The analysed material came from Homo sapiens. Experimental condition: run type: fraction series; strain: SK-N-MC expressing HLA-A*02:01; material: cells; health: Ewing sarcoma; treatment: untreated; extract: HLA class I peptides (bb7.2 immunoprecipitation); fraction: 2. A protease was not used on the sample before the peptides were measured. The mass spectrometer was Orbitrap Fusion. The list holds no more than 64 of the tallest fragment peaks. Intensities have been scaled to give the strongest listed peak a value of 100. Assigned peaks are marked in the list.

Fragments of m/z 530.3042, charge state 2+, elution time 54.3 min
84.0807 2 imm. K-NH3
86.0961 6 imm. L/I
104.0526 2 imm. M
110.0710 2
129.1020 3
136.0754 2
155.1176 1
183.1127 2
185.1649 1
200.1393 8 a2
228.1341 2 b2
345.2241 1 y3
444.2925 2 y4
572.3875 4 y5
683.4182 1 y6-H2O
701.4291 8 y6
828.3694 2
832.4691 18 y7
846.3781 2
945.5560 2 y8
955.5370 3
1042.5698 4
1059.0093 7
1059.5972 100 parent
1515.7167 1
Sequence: NLMEKVRGL, probability 99%
PTMs: none
Formula: C45H82N14O13S
Theoretical neutral mass: 1058.5906 Da
Mass error: +3.0 ppm
Intensity explained: 84%
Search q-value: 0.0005
Protein match: Protein lin-52 homolog (LIN52, Q52LA3)
Position in protein: 79-87
Observed mass: 1058.594 Da
Residues the ladder does not order: R7-L9